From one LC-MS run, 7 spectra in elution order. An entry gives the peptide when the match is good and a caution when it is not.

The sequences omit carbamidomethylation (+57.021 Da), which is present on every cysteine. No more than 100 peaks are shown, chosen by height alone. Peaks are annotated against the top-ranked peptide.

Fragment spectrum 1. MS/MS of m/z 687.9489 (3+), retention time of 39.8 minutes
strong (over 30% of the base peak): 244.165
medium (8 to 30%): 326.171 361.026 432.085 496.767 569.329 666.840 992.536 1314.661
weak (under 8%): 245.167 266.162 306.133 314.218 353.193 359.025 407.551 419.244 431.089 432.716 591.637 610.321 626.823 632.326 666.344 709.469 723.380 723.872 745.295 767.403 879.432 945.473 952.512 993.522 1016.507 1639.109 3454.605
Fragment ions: none made
Match: unidentified
Observed mass: 2060.825 Da

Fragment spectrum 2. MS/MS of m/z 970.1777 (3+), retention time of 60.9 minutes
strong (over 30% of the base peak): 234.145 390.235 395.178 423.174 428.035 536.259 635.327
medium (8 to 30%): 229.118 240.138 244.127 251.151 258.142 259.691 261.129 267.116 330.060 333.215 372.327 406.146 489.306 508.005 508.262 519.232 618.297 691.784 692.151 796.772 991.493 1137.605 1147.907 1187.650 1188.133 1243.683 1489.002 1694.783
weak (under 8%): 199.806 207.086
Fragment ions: 423.174 b5; 536.259 b6; 390.235 y4; 234.145 y2; 395.178 a5; 635.327 b7; 1243.683 y23^2+; 508.262 a6; 489.306 y5; 333.215 y3; 991.493 b11-18; 1137.605 y21^2+; 519.232 b6-17; 618.297 b7-17; 406.146 b5-17; 251.151 internal HI
Match: NGGGHIVSISSLGSIRYLENYTTVGVSK
Posterior probability: 90%
Alternative assignments: none
Precursor mass error: +0.8 ppm
Intensity explained: 68%
Observed mass: 2907.511 Da
Stretches of unproven order: N1-H5, S8-T23, S27-K28

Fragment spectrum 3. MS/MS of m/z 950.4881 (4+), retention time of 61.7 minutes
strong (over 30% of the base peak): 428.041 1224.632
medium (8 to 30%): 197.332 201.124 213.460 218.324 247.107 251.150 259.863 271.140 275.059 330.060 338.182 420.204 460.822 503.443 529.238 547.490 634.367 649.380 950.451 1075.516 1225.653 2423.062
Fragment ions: 1224.632 b12; 420.204 y4; 634.367 b6; 271.140 b3
Match: AAQLIHLYAGGEVLAGTVEEDHLTIEANNIHVSADK
Posterior probability: 60%
Alternative assignments: none of these - 40%
Observed mass: 3797.923 Da

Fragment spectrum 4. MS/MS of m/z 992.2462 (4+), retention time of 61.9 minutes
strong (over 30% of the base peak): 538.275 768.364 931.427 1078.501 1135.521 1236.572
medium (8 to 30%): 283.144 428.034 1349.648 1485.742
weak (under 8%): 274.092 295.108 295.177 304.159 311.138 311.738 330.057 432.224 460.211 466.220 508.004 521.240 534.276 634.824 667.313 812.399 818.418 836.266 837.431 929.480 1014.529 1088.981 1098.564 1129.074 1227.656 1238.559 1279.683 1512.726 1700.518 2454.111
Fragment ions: 1135.521 y9; 1236.572 y10; 538.275 y4; 931.427 y7; 768.364 y6; 1078.501 y8; 1349.648 y11; 1485.742 b14; 283.144 internal FY-28; 667.313 y5; 311.138 internal FY; 1512.726 y12; 1227.656 b22^2+; 304.159 y2; 521.240 y4-17; 466.220 y7^2+; 432.224 a4; 460.211 b4
Match: VSSWLKEAGHTAAFIHTKENVFYLTGFYTEPHER
Posterior probability: 90%
Alternative assignments: none
Precursor mass error: +0.5 ppm
Intensity explained: 82%
Observed mass: 3964.956 Da
Stretches of unproven order: V1-W4, L5-F14, I15-F22, P31-H32, E33-R34

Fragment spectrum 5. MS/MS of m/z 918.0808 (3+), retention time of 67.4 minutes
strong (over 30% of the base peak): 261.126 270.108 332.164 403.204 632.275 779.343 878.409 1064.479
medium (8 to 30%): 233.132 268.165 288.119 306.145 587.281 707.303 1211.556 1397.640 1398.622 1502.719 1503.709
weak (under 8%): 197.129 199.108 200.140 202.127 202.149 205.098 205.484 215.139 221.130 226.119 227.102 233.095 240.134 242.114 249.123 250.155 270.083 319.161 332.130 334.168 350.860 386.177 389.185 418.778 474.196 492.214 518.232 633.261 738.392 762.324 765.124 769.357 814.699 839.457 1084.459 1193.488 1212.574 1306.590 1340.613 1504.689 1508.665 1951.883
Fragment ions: 779.343 y7; 1064.479 y9; 878.409 y8; 403.204 y4; 270.108 b3-18; 632.275 y6; 1397.640 y12; 288.119 b3; 1211.556 y10; 306.145 internal TFG; 587.281 b6-18; 518.232 y5; 1340.613 y11; 492.214 b5; 249.123 internal TF; 221.130 internal TF-28; 762.324 y7-17; 386.177 y4-17; 474.196 b5-18; 205.098 internal FG
Match: DATFGIYENTDKGEFWVFNDNGGR
Posterior probability: 90%
Alternative assignments: none
Precursor mass error: +0.2 ppm
Intensity explained: 59%
Observed mass: 2751.221 Da
Stretches of unproven order: D1-T3, F4-G5, I6-K12, N21-R24
Probably mixed in: M[Oxidation]IAPVLEELDQEMGDK, charge 2, m/z 917.43; its peaks: 261.126 b2; 319.161 y3; 332.164 b3; 707.303 y6; 1306.590 y11

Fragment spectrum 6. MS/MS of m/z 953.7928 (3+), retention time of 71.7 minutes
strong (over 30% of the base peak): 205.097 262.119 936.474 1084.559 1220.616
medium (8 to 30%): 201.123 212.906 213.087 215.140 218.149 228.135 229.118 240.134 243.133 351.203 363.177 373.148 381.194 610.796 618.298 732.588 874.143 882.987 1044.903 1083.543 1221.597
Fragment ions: 262.119 b3; 936.474 y9; 205.097 b2; 1220.616 y11; 1083.543 y10; 243.133 internal IE; 229.118 internal EV; 381.194 y7-17^2+; 215.140 internal IE-28; 610.796 y11^2+; 201.123 internal EV-28; 351.203 y3
Match: GFGFIEVEGQDDVFVHFSAIQGEGFK
Posterior probability: 60%
Alternative assignments: none of these - 40%
Observed mass: 2858.357 Da

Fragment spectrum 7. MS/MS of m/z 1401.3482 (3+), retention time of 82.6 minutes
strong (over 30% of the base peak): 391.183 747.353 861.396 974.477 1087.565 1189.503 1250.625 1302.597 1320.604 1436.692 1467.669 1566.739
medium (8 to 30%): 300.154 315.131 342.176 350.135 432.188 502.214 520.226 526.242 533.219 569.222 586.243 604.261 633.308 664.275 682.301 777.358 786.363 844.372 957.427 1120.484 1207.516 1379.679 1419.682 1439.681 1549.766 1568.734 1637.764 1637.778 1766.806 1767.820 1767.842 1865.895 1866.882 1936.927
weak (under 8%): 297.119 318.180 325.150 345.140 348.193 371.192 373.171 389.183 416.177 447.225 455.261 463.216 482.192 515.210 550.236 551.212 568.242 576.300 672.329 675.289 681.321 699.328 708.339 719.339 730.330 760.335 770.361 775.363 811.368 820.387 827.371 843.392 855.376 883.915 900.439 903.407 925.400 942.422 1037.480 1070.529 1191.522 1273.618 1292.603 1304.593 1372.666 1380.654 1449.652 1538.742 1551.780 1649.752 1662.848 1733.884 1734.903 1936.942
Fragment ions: 1436.692 y12; 1467.669 b12; 861.396 y7; 1320.604 b11; 1566.739 b13; 974.477 y8; 1189.503 b10-18; 1302.597 b11-18; 747.353 y6; 1087.565 y9; 391.183 y3; 1250.625 y10; 1936.927 b17; 1549.766 y13; 526.242 b4; 633.308 y5; 520.226 y4; 1120.484 b9; 786.363 b6; 1637.778 b14; 300.154 internal VAE; 844.372 y7-17; 957.427 b8; 1207.516 b10; 502.214 y4-18; 1767.820 b15 isotope; 604.261 b10^2+; 1865.895 b16; 1766.806 b15; 1439.681 a12; 432.188 internal PYGN; 342.176 internal LNN; 315.131 internal NEA; 350.135 internal GEY; 1379.679 y11; 1662.848 y14; 1449.652 b12-18; 297.119 internal NEA-18; 730.330 y6-17; 775.363 b13-17^2+; 1292.603 a11; 1070.529 y9-17; 1733.884 y15; 463.216 internal LGEY; 371.192 internal AEVA; 345.140 internal TNE; 883.915 b15^2+; 1538.742 a13; 416.177 internal TNEA; 318.180 internal FVA; 389.183 internal QPY; 373.171 y3-18; 455.261 internal LLNN; 348.193 internal SIF; 447.225 internal FVAE
Match: HQPYPYGNYSIFVAEVASTTNEALLGEYLLNNLEDEK
Posterior probability: 99%
Alternative assignments: none
Precursor mass error: +1.4 ppm
Intensity explained: 80%
Observed mass: 4201.023 Da
Stretches of unproven order: H1-Y4, P5-Y6, G7-N8, S18-E22, D35-K37

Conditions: Proteomics-type runs of Bacillus samples. Sample details: organism: Bacillus sp. Digest: trypsin.